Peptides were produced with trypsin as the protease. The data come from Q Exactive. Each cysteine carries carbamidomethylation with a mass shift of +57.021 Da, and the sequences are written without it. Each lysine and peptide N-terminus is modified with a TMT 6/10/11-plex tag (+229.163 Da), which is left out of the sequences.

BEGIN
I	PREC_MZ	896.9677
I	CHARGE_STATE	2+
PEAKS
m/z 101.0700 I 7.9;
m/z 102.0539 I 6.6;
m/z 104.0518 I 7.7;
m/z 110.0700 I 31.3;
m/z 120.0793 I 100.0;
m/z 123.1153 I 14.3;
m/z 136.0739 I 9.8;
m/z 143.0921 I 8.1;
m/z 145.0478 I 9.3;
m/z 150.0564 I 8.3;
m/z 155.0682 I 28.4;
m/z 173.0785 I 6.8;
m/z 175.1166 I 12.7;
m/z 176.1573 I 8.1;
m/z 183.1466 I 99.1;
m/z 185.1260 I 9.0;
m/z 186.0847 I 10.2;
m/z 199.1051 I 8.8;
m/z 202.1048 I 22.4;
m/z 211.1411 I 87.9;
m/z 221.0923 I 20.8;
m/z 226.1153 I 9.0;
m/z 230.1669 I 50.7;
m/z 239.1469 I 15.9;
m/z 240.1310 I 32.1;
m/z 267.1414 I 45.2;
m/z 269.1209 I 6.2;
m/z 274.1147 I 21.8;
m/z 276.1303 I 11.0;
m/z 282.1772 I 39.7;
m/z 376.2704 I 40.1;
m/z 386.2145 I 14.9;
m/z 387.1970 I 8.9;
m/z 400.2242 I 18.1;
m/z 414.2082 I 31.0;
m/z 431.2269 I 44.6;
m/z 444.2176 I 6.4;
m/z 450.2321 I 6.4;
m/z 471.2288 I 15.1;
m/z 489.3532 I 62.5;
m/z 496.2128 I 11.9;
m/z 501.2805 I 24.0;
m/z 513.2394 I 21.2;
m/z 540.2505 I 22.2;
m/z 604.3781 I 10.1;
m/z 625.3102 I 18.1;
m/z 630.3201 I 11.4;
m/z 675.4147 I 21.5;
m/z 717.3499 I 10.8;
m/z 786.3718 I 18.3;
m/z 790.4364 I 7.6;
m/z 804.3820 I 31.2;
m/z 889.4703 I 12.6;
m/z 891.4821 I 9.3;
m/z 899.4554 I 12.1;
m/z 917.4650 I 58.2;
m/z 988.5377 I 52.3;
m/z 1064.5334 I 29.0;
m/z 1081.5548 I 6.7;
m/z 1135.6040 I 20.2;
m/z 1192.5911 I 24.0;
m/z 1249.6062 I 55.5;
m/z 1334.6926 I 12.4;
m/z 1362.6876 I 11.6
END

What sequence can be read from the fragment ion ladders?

Taking the precursor at m/z 896.9677 with its charge of 2+, we get a neutral mass of 1791.921 Da.

We read the y series from the C-terminus, starting from water plus a proton (19.018):
y1 150.0564: +131.0386 = M
y2 221.0923: +71.0359 = A
y4 431.2269: +210.1346 = a gap, perhaps L/I + P
Gap between the last y ion and the whole peptide (MH+): 1361.70 = an open gap

b ladder (N-terminus first), start = proton (1.007):
b 501.2805: +500.2732 = a gap, perhaps D + R, after taking off the terminal +229.16
b 630.3201: +129.0396 = E
b 717.3499: +87.0298 = S
b 804.3820: +87.0321 = S
b 917.4650: +113.0830 = L/I
b 1064.5334: +147.0684 = F
b 1192.5911: +128.0577 = Q
b 1249.6062: +57.0151 = G
b 1362.6876: +113.0814 = L/I

So far the sequence reads {500.2732}ESSLFQGL{210.1346}AM, with masses in place of the unread parts. Read L as L or I.

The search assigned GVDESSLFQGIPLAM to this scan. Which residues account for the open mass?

- [+229.1629]-GVD: calculated 500.280, observed 500.2732
- PL: calculated 210.137, observed 210.1346
The peptide's calculated mass is 1791.928 Da.

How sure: near certain
Ion assignments: y1+ +M 150.0564 | y2+ +A 221.0923 | y4+ +PL 431.2269 | b3+ +GVD 501.2805 | b4+ +E 630.3201 | b5+ +S 717.3499 | b6+ +S 804.3820 | b7+ +L 917.4650 | b8+ +F 1064.5334 | b9+ +Q 1192.5911 | b10+ +G 1249.6062 | b11+ +I 1362.6876 | b6-H2O+ 786.3718 | b7-H2O+ 899.4554 | a7+ 889.4703 | a11+ 1334.6926 | int PLA 282.1772 | Imm-Q 101.0700 | Imm-E 102.0539 | Imm-M 104.0518 | Imm-F 120.0793 | tag ion 230.1669